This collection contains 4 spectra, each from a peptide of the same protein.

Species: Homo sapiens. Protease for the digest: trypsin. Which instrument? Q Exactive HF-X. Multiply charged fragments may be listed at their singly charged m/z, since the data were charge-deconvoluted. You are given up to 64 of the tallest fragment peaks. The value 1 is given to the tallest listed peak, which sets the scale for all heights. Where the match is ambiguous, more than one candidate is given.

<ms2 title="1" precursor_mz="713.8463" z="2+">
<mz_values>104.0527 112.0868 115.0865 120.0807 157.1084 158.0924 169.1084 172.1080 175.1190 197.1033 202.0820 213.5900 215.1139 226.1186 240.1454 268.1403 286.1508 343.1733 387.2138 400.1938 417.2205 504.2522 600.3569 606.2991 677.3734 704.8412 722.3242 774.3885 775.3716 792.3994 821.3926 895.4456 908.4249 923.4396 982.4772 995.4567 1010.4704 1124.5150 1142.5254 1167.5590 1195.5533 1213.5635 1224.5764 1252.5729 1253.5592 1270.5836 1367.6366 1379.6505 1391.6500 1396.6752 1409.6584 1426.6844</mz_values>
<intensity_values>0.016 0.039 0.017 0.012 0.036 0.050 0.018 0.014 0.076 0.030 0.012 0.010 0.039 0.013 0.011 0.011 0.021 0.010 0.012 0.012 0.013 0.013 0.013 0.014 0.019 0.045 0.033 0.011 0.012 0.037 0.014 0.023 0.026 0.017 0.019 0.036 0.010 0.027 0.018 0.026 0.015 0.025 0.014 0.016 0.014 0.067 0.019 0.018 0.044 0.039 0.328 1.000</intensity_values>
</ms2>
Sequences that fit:
1) RGAFSSVSMSGGAGR 99%
Assignments:
mz,ion
104.0527,Imm-M
112.0868,Imm-R-17
120.0807,Imm-F
157.1084,y1-18
158.0924,y1-17
175.1190,y1
197.1033,b2-17
202.0820,internal SGG
215.1139,y2-17
268.1403,b3-17
286.1508,y3-17
343.1733,y4-17
400.1938,y5-17
417.2205,y5
504.2522,y6
606.2991,b6
704.8412,parent-18^2
722.3242,y8
774.3885,b8-18
775.3716,b8-17
792.3994,b8
821.3926,y9
895.4456,a9
908.4249,y10
923.4396,b9
982.4772,a10
995.4567,y11
1010.4704,b10
1124.5150,b12
1142.5254,y12
1167.5590,a13
1195.5533,b13
1213.5635,y13
1224.5764,a14
1252.5729,b14
1253.5592,y14-17
1270.5836,y14
1426.6844,parent

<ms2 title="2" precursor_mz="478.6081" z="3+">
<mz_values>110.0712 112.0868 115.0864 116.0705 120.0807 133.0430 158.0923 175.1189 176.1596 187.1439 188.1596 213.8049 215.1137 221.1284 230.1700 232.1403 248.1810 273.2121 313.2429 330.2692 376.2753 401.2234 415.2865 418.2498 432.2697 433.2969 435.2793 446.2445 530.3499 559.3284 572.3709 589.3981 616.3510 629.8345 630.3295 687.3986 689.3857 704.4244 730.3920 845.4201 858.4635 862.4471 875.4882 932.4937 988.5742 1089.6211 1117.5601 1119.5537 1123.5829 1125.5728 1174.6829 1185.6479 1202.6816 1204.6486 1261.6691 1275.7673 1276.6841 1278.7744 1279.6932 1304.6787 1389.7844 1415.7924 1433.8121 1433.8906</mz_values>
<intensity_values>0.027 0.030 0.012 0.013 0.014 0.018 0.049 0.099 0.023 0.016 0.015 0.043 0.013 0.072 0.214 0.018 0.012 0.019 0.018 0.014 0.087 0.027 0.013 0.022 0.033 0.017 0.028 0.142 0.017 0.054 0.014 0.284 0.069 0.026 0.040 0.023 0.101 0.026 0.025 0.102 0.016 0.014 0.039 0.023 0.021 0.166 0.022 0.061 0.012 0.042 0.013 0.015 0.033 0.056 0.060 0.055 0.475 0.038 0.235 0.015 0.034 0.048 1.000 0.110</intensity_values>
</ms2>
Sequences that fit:
1) (tmt)-DTLGNDK(tmt)GR 99%
Assignments:
mz,ion
112.0868,Imm-R-17
158.0923,y1-17
175.1189,y1
215.1137,y2-17
230.1700,whole tag
232.1403,y2
401.2234,y5-17^2
418.2498,a2
446.2445,b2
559.3284,b3
572.3709,y3-17
589.3981,y3
616.3510,b4
687.3986,y4-17
704.4244,y4
730.3920,b5
845.4201,b6
858.4635,y6-17
875.4882,y6
988.5742,y7
1089.6211,y8
1174.6829,a7
1185.6479,b7-17
1202.6816,b7
1433.8121,parent

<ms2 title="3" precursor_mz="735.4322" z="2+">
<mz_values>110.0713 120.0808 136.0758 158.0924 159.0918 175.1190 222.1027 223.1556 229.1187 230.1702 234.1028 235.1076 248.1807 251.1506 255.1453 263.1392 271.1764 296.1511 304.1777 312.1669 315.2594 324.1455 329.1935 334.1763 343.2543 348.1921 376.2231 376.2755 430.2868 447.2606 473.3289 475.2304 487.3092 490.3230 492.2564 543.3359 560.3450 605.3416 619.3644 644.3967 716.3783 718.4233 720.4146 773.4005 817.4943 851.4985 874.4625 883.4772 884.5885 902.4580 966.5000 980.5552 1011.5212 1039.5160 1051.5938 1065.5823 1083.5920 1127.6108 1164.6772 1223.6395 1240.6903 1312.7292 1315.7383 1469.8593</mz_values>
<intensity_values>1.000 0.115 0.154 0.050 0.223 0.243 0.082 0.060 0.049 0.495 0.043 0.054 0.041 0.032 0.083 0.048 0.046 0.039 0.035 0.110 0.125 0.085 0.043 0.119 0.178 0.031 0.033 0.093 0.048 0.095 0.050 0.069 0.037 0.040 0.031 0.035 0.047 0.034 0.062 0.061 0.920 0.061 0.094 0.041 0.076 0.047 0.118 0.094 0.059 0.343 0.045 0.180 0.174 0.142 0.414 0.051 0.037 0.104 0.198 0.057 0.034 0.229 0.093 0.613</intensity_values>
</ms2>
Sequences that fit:
1) (tmt)-LFETYLSVLR 99%
Assignments:
mz,ion
120.0808,Imm-F
136.0758,Imm-Y
158.0924,y1-17
175.1190,y1
230.1702,whole tag
271.1764,y2-17
315.2594,a1
343.2543,b1
490.3230,b2
619.3644,b3
720.4146,b4
851.4985,y7
883.4772,b5
1065.5823,b7-18
1083.5920,b7
1127.6108,y9
1469.8593,parent

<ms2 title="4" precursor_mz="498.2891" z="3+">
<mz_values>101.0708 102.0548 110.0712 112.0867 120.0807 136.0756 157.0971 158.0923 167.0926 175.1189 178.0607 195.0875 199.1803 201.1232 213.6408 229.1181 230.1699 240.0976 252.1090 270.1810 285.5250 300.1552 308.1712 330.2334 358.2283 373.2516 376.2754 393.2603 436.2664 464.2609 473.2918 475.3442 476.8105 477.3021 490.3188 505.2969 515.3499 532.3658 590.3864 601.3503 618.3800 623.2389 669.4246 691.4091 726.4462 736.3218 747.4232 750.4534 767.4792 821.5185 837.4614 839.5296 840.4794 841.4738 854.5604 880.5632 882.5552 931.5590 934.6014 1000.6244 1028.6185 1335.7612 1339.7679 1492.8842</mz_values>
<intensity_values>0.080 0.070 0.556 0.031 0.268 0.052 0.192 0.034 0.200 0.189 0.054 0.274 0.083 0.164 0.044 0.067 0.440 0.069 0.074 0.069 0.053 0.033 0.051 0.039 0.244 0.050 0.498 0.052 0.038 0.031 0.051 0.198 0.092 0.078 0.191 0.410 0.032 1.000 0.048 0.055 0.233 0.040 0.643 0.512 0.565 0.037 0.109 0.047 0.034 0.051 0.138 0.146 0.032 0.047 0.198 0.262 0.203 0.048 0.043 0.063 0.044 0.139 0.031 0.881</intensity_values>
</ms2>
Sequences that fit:
1) (tmt)-QFLEQQNK(tmt) 99%
Assignments:
mz,ion
101.0708,Imm-Q
102.0548,Imm-E
120.0807,Imm-F
230.1699,whole tag
330.2334,a1
358.2283,b1
376.2754,y1
473.2918,y2-17
477.3021,a2
490.3188,y2
505.2969,b2
590.3864,a3
601.3503,b3-17
618.3800,b3
747.4232,b4

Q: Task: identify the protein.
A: Keratin, type II cytoskeletal 4 (KRT4, P19013).

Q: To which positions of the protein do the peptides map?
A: RGAFSSVSMSGGAGR (27-41), QFLEQQNK (156-163), LFETYLSVLR (187-196), DTLGNDKGR (200-208).

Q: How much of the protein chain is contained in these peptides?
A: They account for 42 of the protein's 520 residues (8%).